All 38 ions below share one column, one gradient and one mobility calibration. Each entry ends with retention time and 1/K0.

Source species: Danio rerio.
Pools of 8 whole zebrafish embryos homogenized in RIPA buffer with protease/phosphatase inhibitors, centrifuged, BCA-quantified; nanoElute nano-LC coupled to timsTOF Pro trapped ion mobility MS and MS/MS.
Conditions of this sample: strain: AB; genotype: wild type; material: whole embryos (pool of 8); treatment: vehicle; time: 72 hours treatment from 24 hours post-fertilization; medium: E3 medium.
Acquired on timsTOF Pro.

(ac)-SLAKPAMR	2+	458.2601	53.8	0.815
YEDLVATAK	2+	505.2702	53.1	0.817
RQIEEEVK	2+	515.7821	19.1	0.828
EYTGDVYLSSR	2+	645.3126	53.1	0.913
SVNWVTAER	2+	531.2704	62.3	0.813
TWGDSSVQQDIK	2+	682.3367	53.3	0.918
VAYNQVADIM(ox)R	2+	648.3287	52.8	0.892
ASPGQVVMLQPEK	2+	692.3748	60.0	0.950
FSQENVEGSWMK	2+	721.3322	63.4	0.942
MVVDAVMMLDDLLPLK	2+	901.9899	69.2	1.111
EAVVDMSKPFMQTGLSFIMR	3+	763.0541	68.3	0.888
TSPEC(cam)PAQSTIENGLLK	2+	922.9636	62.5	1.111
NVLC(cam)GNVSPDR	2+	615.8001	52.8	0.877
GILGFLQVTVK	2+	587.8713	68.1	0.899
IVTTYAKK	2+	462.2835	19.0	0.790
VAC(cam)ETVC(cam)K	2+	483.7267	18.2	0.768
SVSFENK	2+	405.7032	21.5	0.724
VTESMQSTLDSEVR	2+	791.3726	53.3	0.995
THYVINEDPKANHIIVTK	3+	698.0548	69.9	0.904
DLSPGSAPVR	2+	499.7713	50.6	0.783
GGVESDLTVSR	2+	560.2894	52.2	0.835
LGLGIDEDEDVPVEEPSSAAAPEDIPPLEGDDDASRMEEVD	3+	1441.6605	66.6	1.120
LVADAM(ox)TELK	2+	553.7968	53.0	0.864
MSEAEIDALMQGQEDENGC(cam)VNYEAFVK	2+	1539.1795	66.8	1.390
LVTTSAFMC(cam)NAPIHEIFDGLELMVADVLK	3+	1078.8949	70.2	1.128
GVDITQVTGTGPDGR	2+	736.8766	52.8	0.946
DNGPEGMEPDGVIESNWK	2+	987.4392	58.4	1.090
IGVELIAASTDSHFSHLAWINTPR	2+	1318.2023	69.5	1.475
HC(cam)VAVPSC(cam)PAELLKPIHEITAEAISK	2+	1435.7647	70.0	1.383
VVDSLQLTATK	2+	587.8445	59.8	0.884
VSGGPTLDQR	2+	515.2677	50.1	0.804
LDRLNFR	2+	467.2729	67.6	0.783
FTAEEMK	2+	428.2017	52.3	0.756
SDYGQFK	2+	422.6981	22.8	0.728
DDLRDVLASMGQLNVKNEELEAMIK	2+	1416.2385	68.3	1.400
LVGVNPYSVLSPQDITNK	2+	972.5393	67.1	1.119
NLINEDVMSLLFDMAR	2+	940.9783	69.1	1.121
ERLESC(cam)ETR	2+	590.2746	17.2	0.871